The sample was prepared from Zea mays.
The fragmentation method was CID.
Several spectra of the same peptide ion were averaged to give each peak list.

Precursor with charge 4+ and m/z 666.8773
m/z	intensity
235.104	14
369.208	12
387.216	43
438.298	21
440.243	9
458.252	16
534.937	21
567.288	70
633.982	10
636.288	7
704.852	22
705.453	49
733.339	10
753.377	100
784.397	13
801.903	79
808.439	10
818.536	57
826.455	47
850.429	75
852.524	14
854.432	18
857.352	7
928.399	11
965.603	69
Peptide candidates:
- KPVIPIGLFPPPPTQDIAGHEATLR (0.90)
Chemical formula: C124H198N32O33
Calculated monoisotopic mass: 2663.4799 Da
Share of listed intensity explained: 73%
Cleavages seen: 8 of 24
Residues the ladder does not order: K1-I4, P5-G7, P13-I17, A18-R25
Marked peaks: 753.377 y14^2; 801.903 y15^2; 850.429 y16^2; 567.288 y16^3; 965.603 b9; 818.536 b8; 705.453 b7; 704.852 y13^2; 534.937 y15^3; 438.298 b4; 854.432 y8; 636.288 int(PPPTQD)